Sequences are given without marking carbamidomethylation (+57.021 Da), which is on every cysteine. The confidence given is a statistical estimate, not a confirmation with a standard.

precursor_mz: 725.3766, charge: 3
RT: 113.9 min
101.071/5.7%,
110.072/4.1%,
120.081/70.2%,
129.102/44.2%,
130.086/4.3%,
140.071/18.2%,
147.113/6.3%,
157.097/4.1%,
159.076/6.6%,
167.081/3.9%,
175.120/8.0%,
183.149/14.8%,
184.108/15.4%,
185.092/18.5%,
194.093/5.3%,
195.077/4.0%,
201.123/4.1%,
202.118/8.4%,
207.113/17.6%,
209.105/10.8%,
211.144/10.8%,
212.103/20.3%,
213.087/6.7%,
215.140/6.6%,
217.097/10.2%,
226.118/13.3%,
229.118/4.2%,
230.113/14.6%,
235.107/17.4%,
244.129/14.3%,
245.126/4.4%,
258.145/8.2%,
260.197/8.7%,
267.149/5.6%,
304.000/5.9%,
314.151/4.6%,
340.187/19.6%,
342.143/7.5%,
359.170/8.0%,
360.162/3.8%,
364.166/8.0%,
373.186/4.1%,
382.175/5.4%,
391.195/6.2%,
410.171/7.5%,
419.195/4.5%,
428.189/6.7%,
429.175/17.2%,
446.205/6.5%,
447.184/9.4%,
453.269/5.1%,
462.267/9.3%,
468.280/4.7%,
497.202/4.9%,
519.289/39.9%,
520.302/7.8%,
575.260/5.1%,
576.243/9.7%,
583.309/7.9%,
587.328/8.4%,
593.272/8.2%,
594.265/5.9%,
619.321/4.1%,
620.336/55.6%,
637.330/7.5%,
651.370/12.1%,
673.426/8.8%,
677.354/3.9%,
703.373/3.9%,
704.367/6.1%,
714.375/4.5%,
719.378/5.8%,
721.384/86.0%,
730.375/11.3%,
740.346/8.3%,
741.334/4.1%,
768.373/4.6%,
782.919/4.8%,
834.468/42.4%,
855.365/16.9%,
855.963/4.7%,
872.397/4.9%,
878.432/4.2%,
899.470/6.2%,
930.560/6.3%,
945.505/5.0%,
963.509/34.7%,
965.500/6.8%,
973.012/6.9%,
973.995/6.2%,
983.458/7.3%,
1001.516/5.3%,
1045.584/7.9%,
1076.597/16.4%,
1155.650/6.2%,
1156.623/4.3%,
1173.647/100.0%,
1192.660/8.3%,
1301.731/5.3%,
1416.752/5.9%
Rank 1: QTFSFFDKPLEITTGSLSR, probability 99%
Formula: C99H152N24O31
Calculated mass: 2173.1055 Da
Precursor mass error: +1.1 ppm
Explained intensity: 68%
Backbone bonds with an ion: 13 of 18
Neutral mass: 2173.108 Da
Labelled peaks: {"a1": 101.071, "Imm-F": 120.081, "TG internal": 159.076, "y1": 175.120, "PL-CO internal": 183.149, "SL internal": 201.123, "a2": 202.118, "FS-CO internal": 207.113, "PL internal": 211.144, "b2-H2O": 212.103, "b2-NH3": 213.087, "IT internal": 215.140, "FS-H2O internal": 217.097, "b2": 230.113, "FS internal": 235.107, "DK internal": 244.129, "y2-NH3": 245.126, "GSL internal": 258.145, "PLE internal": 340.187, "b3-H2O": 359.170, "FSF-H2O internal": 364.166, "FSF internal": 382.175, "FDK internal": 391.195, "FFD internal": 410.171, "b4-H2O": 446.205, "b4-NH3": 447.184, "PLEI internal": 453.269, "y4": 462.267, "KPLE internal": 468.280, "SFFD internal": 497.202, "y5": 519.289, "y11++": 587.328, "b5-H2O": 593.272, "y6": 620.336, "y12++": 651.370, "y7-H2O": 703.373, "precursor-H2O+++": 719.378, "y7": 721.384, "b6-H2O": 740.346, "y8": 834.468, "b7-H2O": 855.365, "y15++": 855.963, "y16++": 899.470, "y9-H2O": 945.505, "y9": 963.509, "y17++": 973.012, "b8-H2O": 983.458, "y10": 1076.597, "y11-NH3": 1156.623, "y11": 1173.647, "y12": 1301.731}

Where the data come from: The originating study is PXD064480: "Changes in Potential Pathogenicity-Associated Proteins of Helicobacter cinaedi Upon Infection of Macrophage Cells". Sample species: Helicobacter cinaedi CCUG 18818 = ATCC BAA-847. Conditions of this sample: strain: ATCC BAA-847. Peptides were generated by digestion with trypsin. Run on Q Exactive HF.